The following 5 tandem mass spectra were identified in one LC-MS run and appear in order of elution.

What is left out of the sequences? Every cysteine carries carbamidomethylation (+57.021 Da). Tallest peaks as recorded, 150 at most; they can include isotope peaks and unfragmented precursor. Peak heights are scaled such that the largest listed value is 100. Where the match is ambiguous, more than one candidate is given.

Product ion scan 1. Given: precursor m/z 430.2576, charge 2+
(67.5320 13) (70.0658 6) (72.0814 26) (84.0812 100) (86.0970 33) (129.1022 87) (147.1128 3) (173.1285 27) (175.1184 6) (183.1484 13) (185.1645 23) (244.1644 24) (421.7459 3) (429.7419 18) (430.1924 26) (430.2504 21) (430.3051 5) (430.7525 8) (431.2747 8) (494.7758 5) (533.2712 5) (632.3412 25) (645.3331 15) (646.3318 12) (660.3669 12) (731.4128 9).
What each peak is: imm. P = 70.0658; imm. V = 72.0814; imm. K-NH3 = 84.0812; y1-H2O = 129.1022; y1 = 147.1128; y2 = 244.1644; precursor-NH3++ = 421.7459; y5 = 533.2712; y6 = 632.3412; y7 = 731.4128
Possible identities: {"KVVSMAPK": "very strong, 99%"}

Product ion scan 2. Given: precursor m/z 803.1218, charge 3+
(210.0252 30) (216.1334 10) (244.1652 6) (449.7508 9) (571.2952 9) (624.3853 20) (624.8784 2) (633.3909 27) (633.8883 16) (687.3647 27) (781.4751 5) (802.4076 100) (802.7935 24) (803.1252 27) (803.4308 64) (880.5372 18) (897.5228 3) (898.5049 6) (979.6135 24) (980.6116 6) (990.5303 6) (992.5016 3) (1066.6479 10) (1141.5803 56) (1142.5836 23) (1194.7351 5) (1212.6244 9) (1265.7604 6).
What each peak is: int(SK) = 216.1334; y11++ = 571.2952; b12-H2O++ = 624.3853; b12-NH3++ = 624.8784; b12++ = 633.3909; b12++ isotope = 633.8883; y6 = 687.3647; b7 = 781.4751; precursor+++ = 802.7935; precursor+++ isotope = 803.1252; b8 = 880.5372; b9 = 979.6135; b9 isotope = 980.6116; b10 = 1066.6479; y11 = 1141.5803; y11 isotope = 1142.5836; b11 = 1194.7351; y12 = 1212.6244; b12 = 1265.7604
Possible identities: {"LLRPAMVVVSKAPSAAQPSINEK via the M+1 peak": "strong, 90%"}

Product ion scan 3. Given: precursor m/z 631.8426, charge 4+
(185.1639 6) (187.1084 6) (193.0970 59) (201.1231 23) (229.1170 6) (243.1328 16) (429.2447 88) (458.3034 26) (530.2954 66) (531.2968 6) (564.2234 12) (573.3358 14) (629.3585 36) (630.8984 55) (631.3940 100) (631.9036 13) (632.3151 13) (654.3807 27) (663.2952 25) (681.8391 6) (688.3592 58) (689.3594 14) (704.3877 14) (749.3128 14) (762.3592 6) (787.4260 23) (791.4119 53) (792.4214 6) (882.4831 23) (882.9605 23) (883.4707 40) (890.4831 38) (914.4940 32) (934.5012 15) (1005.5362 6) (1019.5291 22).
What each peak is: y4 = 429.2447; y5 = 530.2954; y5 isotope = 531.2968; y6 = 629.3585; b7 = 654.3807; b9 = 882.4831; y9 = 914.4940
Possible identities: {"VPVGTTVIDASTQEVIGDLVTPGQK": "strong, 90%"}

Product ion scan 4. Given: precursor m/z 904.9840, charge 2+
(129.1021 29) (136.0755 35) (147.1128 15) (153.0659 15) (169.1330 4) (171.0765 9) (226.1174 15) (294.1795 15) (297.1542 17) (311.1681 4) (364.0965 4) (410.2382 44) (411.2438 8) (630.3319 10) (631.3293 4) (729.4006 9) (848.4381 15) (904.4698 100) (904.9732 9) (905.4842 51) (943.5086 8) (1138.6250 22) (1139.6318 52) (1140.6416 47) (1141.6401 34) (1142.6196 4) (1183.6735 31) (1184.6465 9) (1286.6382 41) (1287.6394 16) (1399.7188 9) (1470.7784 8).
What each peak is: y1-H2O = 129.1021; imm. Y = 136.0755; y1 = 147.1128; int(PQ) = 226.1174; y2 = 294.1795; int(PQA) = 297.1542; b4 = 410.2382; b4 isotope = 411.2438; y15++ = 848.4381; y11 = 1286.6382; y11 isotope = 1287.6394; y12 = 1399.7188
Possible identities: {"LPQALGSYVMENVLFK": "strong, 90%"}

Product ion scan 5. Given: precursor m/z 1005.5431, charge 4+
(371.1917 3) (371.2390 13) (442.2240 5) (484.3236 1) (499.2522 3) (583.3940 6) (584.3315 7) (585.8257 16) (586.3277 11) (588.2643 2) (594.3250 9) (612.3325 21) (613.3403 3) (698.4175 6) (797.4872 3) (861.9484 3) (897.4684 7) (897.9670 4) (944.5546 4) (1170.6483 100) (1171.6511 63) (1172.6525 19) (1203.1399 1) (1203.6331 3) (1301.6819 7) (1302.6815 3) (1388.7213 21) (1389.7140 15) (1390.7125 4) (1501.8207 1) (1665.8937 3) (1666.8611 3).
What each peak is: b4 = 371.1917; y3 = 371.2390; b5 = 442.2240; y4 = 484.3236; b6 = 499.2522; y5 = 583.3940; y10++ = 585.8257; y10++ isotope = 586.3277; int(PEFVD) = 588.2643; b7-H2O = 594.3250; b7 = 612.3325; b7 isotope = 613.3403; y6 = 698.4175; y7 = 797.4872; y8 = 944.5546; y10 = 1170.6483; y10 isotope = 1171.6511; y10 2nd isotope = 1172.6525; b25++ = 1203.1399; b25++ isotope = 1203.6331; y11 = 1301.6819; y11 isotope = 1302.6815; y12 = 1388.7213; y12 isotope = 1389.7140; y12 2nd isotope = 1390.7125; y13 = 1501.8207
Possible identities: {"GLAEAGLPAAVVQVVETTDREAVGALISMPEFVDVIVPR": "strong, 90%"}

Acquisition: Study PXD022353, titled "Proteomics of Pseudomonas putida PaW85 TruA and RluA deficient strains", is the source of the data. The sample was sourced from Pseudomonas putida KT2440. The sample: strain: PaW85 (KT2440 isogenic); material: whole cells; genotype: wild type; medium: M9 glucose + casamino acids; time: mid-log phase. The digestion used trypsin. Spectrometer: LTQ Orbitrap XL.